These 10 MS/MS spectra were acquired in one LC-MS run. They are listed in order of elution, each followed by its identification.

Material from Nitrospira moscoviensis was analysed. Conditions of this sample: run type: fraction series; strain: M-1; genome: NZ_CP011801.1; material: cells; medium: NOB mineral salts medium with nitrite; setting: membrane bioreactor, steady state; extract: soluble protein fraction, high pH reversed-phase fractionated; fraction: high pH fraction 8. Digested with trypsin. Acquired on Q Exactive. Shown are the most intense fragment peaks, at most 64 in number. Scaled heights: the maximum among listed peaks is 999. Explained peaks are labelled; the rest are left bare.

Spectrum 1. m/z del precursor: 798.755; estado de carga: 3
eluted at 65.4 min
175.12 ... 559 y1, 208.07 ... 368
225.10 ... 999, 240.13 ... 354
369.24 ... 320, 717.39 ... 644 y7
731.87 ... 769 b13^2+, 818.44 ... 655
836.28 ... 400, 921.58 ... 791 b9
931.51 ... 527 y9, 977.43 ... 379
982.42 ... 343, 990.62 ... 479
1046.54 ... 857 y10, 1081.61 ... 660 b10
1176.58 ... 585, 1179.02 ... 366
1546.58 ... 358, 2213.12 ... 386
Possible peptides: {"LGRPLITVAC(+57.02)HEDLTASDLVGR as its M+1 isotope": 0.90}
PTMs: carbamidomethylation on C10
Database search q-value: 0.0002
Source protein: Protein CbbQ (cbbQ, A0A0K2GIM7)
Location: 62-83
Order not shown by the fragments: L1-A9, H11-E12, L14-T15, A16-G21

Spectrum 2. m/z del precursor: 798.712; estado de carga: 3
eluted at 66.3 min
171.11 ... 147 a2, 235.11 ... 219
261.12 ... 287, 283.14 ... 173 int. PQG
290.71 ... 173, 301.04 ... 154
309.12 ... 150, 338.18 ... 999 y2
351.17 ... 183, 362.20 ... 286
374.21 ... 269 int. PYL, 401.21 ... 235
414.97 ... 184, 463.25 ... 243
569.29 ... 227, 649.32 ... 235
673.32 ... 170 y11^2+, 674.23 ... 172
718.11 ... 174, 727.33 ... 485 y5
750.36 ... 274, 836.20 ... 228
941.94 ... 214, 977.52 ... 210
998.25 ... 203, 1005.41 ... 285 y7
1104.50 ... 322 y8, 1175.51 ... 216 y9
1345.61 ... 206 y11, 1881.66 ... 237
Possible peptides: {"TPQGQPYLYAVAVYDHHDYR as its M+1 isotope": 0.90}
PTMs: none
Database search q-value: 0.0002
Source protein: Uncharacterized protein (NITMOv2_3826, A0A0K2GGX9)
Location: 247-266
Order not shown by the fragments: T1-Y9, A10-V11, Y14-D15, H16-D18, Y19-R20

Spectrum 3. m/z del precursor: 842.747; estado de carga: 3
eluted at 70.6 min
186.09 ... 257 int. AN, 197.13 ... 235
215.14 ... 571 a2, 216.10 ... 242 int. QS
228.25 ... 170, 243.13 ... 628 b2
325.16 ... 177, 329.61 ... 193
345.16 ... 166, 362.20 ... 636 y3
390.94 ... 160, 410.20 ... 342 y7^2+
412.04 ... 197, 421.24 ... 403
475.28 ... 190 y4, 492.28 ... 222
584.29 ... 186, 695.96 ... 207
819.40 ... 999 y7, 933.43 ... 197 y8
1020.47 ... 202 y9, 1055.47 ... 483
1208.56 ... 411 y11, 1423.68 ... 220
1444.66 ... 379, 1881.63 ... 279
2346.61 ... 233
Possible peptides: {"ELLTAM(+15.99)ANIQSQSTSNPC(+57.02)SISQK as its M+2 isotope": 0.85}
PTMs: oxidation on M6 and carbamidomethylation on C18
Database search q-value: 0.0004
Source protein: Aminotransferase (aspC, A0A0K2GBZ8)
Location: 254-276
Order not shown by the fragments: E1-L2, L3-Q12, S13-T14, P17-S19, S21-K23

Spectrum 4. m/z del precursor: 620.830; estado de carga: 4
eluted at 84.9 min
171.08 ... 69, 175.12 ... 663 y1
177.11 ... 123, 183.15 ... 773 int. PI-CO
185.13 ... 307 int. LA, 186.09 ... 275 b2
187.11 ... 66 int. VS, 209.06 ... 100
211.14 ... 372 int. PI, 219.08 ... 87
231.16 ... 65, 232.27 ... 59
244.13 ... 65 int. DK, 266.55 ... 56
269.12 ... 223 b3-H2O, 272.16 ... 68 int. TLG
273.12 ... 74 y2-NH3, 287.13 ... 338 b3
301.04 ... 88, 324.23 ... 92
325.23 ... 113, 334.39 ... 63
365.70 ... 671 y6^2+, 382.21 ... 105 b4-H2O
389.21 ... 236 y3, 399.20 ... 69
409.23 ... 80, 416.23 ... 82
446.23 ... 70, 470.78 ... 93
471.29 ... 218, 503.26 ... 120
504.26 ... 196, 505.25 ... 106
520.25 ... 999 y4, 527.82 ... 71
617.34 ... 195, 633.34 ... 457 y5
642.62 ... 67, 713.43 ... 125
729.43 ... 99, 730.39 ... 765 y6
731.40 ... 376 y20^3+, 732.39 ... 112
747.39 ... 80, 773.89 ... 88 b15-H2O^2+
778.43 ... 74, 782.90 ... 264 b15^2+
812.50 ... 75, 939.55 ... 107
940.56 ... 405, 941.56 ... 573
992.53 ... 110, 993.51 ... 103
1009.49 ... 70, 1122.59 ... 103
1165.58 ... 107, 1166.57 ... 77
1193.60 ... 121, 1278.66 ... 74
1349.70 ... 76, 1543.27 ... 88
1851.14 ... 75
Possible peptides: {"ANTLGVSIDKHLAEDLAPIMVDR as its M+2 isotope": 0.90}
PTMs: none
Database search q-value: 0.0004
Source protein: histidine kinase (NITMOv2_1387, A0A0K2GAB1)
Location: 573-595
Order not shown by the fragments: A1-N2, L4-D15, L16-A17, V21-D22

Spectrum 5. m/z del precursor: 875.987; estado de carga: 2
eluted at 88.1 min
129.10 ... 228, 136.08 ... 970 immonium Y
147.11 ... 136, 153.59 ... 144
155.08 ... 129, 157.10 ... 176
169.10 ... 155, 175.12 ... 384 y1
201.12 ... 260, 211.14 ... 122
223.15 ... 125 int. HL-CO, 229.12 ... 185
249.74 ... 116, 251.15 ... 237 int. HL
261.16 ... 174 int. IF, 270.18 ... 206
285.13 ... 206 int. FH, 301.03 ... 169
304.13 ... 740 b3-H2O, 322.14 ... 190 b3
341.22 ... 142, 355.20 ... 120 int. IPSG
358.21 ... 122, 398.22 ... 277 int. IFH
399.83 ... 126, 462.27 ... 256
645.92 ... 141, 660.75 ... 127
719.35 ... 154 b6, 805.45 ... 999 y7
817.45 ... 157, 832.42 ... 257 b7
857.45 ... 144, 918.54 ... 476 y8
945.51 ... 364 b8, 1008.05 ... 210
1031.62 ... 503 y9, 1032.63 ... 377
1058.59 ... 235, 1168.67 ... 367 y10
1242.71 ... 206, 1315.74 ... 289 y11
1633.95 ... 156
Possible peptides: {"GTYIFHLIPSGILYR as its M+1 isotope": 0.99}
PTMs: none
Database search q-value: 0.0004
Source protein: Adenylosuccinate synthetase (purA, A0A0K2GHK8)
Location: 48-62
Order not shown by the fragments: G1-Y3, P9-Y14

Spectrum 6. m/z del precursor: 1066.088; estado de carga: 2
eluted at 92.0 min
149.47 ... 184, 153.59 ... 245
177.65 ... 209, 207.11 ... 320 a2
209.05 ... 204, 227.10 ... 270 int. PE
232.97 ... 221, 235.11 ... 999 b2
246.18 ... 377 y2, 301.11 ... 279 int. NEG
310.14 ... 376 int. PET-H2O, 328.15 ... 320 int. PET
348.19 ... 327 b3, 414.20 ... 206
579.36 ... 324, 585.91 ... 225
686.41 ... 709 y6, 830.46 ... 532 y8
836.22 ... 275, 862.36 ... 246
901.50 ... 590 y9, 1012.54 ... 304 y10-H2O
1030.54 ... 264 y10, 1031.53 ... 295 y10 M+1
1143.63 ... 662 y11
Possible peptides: {"AYIINEGLILEAGSPETIVK as its M+1 isotope": 0.90}
PTMs: none
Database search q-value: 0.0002
Source protein: Putative lipopolysaccharide transport protein B: ATP-binding component of ABC superfamily (lptB, A0A0K2G9P8)
Location: 226-245
Order not shown by the fragments: A1-Y2, I4-I9, G13-S14, P15-I18, V19-K20

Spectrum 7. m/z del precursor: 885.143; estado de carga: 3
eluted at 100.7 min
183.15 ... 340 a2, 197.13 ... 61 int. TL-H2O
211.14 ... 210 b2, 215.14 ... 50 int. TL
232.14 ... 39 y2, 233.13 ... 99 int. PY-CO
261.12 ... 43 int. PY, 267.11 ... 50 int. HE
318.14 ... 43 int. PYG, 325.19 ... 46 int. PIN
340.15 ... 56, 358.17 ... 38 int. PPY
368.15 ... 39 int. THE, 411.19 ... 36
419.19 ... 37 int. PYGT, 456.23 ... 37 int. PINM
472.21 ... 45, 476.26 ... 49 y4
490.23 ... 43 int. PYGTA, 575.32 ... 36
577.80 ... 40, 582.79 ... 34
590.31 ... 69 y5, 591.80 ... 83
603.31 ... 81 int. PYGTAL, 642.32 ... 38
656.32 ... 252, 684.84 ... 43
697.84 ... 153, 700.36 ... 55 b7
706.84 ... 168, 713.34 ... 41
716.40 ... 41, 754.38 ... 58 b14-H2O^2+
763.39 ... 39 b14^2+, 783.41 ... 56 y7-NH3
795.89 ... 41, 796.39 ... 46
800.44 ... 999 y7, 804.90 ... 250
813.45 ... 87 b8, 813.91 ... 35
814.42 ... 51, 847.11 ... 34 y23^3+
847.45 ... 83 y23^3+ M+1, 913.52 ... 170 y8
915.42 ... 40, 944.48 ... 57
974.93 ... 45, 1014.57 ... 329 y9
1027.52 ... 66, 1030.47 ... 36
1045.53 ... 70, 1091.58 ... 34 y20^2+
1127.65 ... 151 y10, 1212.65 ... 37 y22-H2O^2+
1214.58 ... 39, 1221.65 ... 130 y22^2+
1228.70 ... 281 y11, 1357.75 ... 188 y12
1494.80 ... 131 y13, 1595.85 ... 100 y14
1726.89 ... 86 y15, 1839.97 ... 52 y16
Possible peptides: {"IPPYGTALLMTHETLTIPINMIGR as its M+1 isotope": 0.99}
PTMs: none
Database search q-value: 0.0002
Source protein: Putative dCTP deaminase (NITMOv2_3786, A0A0K2GHR9)
Location: 63-86
Order not shown by the fragments: P3-Y4, G5-A7, P18-I19, M21-I22, G23-R24

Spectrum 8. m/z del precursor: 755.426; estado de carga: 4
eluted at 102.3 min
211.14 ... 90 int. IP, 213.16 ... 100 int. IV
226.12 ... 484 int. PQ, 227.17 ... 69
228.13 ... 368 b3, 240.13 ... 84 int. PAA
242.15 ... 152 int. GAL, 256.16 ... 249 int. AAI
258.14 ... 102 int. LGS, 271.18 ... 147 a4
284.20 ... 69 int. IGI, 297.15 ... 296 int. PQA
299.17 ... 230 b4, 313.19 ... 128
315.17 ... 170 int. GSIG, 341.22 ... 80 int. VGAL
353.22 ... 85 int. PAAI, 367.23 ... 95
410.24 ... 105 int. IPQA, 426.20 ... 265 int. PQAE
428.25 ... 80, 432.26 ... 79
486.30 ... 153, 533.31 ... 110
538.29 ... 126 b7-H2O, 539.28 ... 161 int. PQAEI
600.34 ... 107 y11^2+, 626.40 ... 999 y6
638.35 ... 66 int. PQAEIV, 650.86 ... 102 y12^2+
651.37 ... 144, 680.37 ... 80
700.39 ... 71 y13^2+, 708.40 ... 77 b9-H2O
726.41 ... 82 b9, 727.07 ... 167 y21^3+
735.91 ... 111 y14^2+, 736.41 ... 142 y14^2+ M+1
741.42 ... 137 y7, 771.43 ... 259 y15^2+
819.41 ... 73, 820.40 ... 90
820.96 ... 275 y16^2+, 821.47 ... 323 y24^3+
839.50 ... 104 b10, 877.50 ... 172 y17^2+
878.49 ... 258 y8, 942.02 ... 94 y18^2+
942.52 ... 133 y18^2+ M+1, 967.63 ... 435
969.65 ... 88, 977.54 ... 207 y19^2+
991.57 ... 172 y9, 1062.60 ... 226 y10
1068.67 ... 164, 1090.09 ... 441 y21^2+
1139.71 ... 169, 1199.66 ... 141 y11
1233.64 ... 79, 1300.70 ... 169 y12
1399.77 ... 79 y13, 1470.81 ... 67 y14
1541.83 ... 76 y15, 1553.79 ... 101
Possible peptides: {"AVGALGSIGIPQAEIVAAVTHALHDPAAIVR as its M+1 isotope": 0.99}
PTMs: none
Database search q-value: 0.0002
Source protein: HEAT repeat domain-containing protein (NITMOv2_1090, A0A0K2G975)
Location: 152-182
Order not shown by the fragments: A1-G3, L5-S7, I8-G9, P11-Q12, P26-R31

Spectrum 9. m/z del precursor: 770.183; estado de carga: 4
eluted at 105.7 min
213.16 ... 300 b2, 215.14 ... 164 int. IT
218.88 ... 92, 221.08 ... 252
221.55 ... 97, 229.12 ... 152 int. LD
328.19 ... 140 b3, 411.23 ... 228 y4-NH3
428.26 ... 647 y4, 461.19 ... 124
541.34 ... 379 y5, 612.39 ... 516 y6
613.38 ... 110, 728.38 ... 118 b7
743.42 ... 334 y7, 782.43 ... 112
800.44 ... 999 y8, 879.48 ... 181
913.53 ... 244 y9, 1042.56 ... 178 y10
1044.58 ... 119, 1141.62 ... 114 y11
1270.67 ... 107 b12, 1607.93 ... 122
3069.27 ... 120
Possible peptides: {"VLDAETVVVGMRPAVAITLVELGMALPGVR as its M+1 isotope": 0.90}
PTMs: none
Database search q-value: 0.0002
Source protein: Antagonist of RsbT (rsbS, A0A0K2GDS4)
Location: 72-101
Order not shown by the fragments: V1-L2, A4-V7, V8-R12, P13-L19, P27-R30

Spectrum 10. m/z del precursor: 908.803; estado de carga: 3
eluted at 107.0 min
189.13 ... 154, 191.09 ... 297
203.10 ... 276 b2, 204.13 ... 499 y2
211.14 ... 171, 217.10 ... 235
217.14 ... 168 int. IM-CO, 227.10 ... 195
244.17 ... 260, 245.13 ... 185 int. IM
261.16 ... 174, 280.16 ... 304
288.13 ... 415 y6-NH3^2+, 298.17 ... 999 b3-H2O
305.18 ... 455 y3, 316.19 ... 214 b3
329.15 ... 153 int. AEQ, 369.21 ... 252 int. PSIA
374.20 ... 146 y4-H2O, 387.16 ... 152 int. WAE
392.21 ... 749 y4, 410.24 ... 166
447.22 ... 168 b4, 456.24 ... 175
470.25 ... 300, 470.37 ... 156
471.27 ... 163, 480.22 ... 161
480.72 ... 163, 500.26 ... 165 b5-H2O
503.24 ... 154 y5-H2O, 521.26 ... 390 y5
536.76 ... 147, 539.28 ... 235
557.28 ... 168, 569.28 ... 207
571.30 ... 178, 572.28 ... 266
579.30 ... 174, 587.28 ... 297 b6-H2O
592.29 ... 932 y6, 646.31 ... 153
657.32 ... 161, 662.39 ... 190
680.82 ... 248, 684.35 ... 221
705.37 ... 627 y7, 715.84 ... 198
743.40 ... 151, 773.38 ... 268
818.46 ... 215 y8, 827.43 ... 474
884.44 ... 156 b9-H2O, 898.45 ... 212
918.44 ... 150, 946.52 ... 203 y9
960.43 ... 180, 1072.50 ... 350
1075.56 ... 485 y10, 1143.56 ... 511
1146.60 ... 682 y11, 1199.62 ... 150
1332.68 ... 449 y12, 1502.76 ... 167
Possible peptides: {"TTIMASPSIATFGLWAEQLLAESTGK as its M+1 isotope": 0.99}
PTMs: none
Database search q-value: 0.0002
Source protein: Glucose-6-phosphate isomerase (NITMOv2_0275, A0A0K2G769)
Location: 264-289
Order not shown by the fragments: A5-L14, G25-K26